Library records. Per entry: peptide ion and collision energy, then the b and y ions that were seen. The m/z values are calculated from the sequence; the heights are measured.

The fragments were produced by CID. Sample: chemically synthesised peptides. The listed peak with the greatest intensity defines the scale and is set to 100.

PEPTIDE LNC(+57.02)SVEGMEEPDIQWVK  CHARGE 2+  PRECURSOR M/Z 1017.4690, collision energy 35
388.165,2.0[b3]  432.261,10.0[y3]  475.197,1.0[b4]  560.319,14.0[y4]  574.265,6.0[b5]  673.403,11.0[y5]
703.308,8.0[b6]  760.329,4.0[b7]  788.430,4.0[y6]  885.483,100.0[y7]  891.370,12.0[b8]  903.906,16.0[y15^2]
960.927,2.0[y16^2]  1020.412,1.0[b9]  1143.568,46.0[y9]  1149.455,36.0[b10]  1274.609,14.0[y10]  1331.630,52.0[y11]
1361.535,5.0[b12]  1460.673,42.0[y12]  1474.619,15.0[b13]  1559.741,5.0[y13]  1602.677,12.0[b14]  1646.773,6.0[y14]
1788.757,5.0[b15]  1887.825,5.0[b16]

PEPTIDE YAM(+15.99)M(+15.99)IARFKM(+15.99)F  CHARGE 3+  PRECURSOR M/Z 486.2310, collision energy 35
166.086,10.0[y1]  235.108,12.0[b2]  294.646,1.0[y4^2]  313.122,4.0[y2]  372.697,2.0[y5^2]  382.143,3.0[b3]
408.215,7.0[y6^2]  435.204,3.0[b7^2]  441.217,1.0[y3]  464.757,100.0[y7^2]  529.179,3.0[b4]  538.275,12.0[y8^2]
572.786,4.0[b9^2]  588.285,1.0[y4]  611.793,57.0[y9^2]  642.263,2.0[b5]  646.303,3.0[b10^2]  647.311,34.0[y10^2]

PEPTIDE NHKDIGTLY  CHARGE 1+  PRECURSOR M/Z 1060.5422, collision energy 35
380.204,4.0[b3]  495.231,7.0[b4]  608.315,19.0[b5]  665.337,7.0[b6]  766.384,16.0[b7]  809.440,36.0[y7]
879.468,100.0[b8]  946.499,9.0[y8]

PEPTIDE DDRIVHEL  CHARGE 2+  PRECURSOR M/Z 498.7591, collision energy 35
249.140,1.0[y4^2]  261.145,3.0[y2]  368.690,44.0[b6^2]  383.732,20.0[y6^2]  387.162,4.0[b3]  398.203,16.0[y3]
433.212,100.0[b7^2]  441.246,55.0[y7^2]  599.315,25.0[b5]  610.356,2.0[y5]  736.374,35.0[b6]  865.416,1.0[b7]

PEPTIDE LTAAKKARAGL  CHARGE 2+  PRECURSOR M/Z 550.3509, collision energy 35
215.139,5.0[b2]  244.153,9.0[y5^2]  260.160,2.0[y3]  286.176,7.0[b3]  357.213,24.0[b4]  372.248,11.0[y7^2]
407.767,15.0[y8^2]  416.262,11.0[y4]  420.774,15.0[b8^2]  443.285,77.0[y9^2]  456.293,10.0[b9^2]  485.308,26.0[b5]
487.299,57.0[y5]  493.809,99.0[y10^2]  613.403,8.0[b6]  615.394,100.0[y6]  684.440,4.0[b7]  743.489,43.0[y7]
814.526,14.0[y8]  885.563,16.0[y9]  986.611,1.0[y10]

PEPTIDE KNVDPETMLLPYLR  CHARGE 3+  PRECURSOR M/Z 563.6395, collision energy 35
274.663,13.0[y4^2]  288.203,1.0[y2]  331.205,6.0[y5^2]  342.214,1.0[b3]  387.747,1.0[y6^2]  392.695,2.0[b7^2]
451.266,4.0[y3]  453.267,4.0[y7^2]  457.241,12.0[b4]  458.216,8.0[b8^2]  503.791,2.0[y8^2]  514.758,35.0[b9^2]
548.319,100.0[y4]  554.293,2.0[b5]  571.300,44.0[b10^2]  616.839,1.0[y10^2]  619.826,1.0[b11^2]  661.403,26.0[y5]
683.336,4.0[b6]  701.358,2.0[b12^2]  757.900,3.0[b13^2]  774.487,8.0[y6]  780.908,2.0[y13^2]  784.384,4.0[b7]
915.424,8.0[b8]  1028.508,9.0[b9]  1141.592,3.0[b10]

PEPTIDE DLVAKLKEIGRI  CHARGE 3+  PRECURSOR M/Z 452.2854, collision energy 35
229.118,10.0[b2]  328.187,2.0[b3]  345.224,3.0[y3]  414.769,9.0[y7^2]  458.309,4.0[y4]  478.816,4.0[y8^2]
514.335,47.0[y9^2]  563.869,100.0[y10^2]  587.351,5.0[y5]  715.446,1.0[y6]  828.530,1.0[y7]

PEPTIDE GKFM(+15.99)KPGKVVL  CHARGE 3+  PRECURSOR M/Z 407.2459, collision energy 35
132.102,11.2[y1]  186.124,16.3[b2]  231.170,6.1[y2]  304.665,6.1[b5^2]  306.708,36.7[y6^2]  330.239,6.1[y3]
333.192,5.1[b3]  353.191,2.0[b6^2]  370.755,9.2[y7^2]  444.273,9.2[y8^2]  445.749,7.1[b8^2]  480.228,7.1[b4]
495.284,15.3[b9^2]  515.355,4.1[y5]  517.807,100.0[y9^2]  544.818,66.3[b10^2]  608.323,10.2[b5]  612.408,27.5[y6]
705.375,1.0[b6]  740.503,3.1[y7]

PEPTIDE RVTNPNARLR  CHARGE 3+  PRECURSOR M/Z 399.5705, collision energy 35
175.119,33.3[y1]  256.177,4.8[b2]  258.174,9.5[y4^2]  284.664,4.8[b5^2]  288.203,23.8[y2]  315.196,9.5[y5^2]
341.685,9.5[b6^2]  357.224,14.3[b3]  363.722,38.1[y6^2]  377.204,19.0[b7^2]  420.744,4.8[y7^2]  444.304,4.8[y3]
455.254,42.8[b8^2]  471.267,100.0[b4]  511.796,28.6[b9^2]  515.341,14.3[y4]  520.802,42.8[y9^2]  682.363,4.8[b6]

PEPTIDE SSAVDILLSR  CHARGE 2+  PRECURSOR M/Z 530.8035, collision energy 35
175.119,12.0[y1]  246.108,14.0[b3]  262.151,52.0[y2]  345.177,32.0[b4]  375.235,54.0[y3]  408.253,1.0[y7^2]
460.204,18.0[b5]  487.287,3.0[y9^2]  488.319,48.0[y4]  573.288,25.0[b6]  601.403,25.0[y5]  686.372,31.0[b7]
716.430,100.0[y6]  799.456,41.0[b8]  815.499,33.0[y7]  886.536,41.0[y8]

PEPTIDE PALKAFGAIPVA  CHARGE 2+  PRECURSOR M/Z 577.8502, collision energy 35
169.097,4.0[b2]  286.176,42.0[y3]  399.260,6.0[y4]  435.266,1.0[b9^2]  470.297,4.0[y5]  481.313,2.0[b5]
483.792,7.0[b10^2]  527.319,2.0[y6]  533.326,22.0[b11^2]  628.382,5.0[b6]  674.387,1.0[y7]  685.403,1.0[b7]
756.440,11.0[b8]  869.524,100.0[b9]